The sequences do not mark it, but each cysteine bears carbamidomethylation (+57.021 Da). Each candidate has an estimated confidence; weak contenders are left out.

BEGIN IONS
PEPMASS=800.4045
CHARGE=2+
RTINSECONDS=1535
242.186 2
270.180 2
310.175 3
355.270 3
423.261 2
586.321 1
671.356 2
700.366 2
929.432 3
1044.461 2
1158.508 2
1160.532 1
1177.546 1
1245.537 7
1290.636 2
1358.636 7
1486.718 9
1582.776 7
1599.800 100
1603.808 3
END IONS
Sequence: LKISNDNDNYLYK
ID confidence: very high, 99%
Modifications: none
Calculated mass: 1598.7940 Da
Error: +0.3 ppm
Share of listed intensity explained: 92%
Bond coverage: 10 of 12
Protein: Outer membrane receptor for ferrienterochelin and colicins (SAMN05444388_103236, A0A1M5KW87)
Residues: 289-301
Species: Flavobacterium johnsoniae
Observed mass: 1598.794 Da
Residues the ladder does not order: N7-D8, Y12-K13
Ion assignments:
  242.19 b2
  310.18 y2
  355.27 b3
  423.26 y3
  586.32 y4
  700.37 y5
  929.43 y7
  1044.46 y8
  1158.51 y9
  1160.53 b10-NH3
  1177.55 b10
  1245.54 y10
  1290.64 b11
  1358.64 y11
  1486.72 y12
  1599.80 prec

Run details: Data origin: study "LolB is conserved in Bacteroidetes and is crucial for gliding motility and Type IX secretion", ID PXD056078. Sample from Flavobacterium johnsoniae. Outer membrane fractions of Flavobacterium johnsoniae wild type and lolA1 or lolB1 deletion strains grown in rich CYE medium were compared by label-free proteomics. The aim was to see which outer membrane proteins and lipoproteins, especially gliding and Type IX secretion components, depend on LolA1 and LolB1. Digestion was done with trypsin. Instrument | timsTOF Pro.